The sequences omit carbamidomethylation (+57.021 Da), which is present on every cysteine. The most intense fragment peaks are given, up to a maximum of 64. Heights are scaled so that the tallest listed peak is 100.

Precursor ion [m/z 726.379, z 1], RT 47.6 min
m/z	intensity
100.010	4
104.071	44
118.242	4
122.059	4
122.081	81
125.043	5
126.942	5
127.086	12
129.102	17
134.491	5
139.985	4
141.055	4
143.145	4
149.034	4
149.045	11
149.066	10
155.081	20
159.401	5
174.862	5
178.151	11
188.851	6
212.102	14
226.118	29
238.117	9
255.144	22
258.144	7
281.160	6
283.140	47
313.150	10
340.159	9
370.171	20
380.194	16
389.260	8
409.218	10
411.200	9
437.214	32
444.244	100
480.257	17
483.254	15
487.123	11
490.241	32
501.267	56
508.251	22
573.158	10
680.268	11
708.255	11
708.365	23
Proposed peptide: GPAGPGASL (confidence 0.80) / PAGGPGALS (confidence 0.15)
Fragment assignments, taking the likeliest candidate:
- y5, 444.244
- y6, 501.267
- b4, 283.140
- b6, 437.214
- b7-H2O, 490.241
- b3, 226.118
- p-H2O, 708.365
- a4, 255.144
- b7, 508.251
- b2, 155.081
- a7, 480.257
- b5, 380.194
- y6-H2O, 483.254
- int(GPG), 212.102
- a2, 127.086
- int(PGAS), 313.150
- a6, 409.218

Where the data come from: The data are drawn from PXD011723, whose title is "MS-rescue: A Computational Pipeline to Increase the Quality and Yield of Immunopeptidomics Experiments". Derived from Homo sapiens. Experimental condition: strain: Jurkat; material: cells; health: T-cell acute lymphoblastic leukemia; treatment: lysis with sodium deoxycholate; dose: 0.25% (w/v); extract: HLA class I immunoprecipitation (W6/32); fraction: pooled odd fractions. The workflow contained no protease digestion step. Acquired on Orbitrap Fusion Lumos.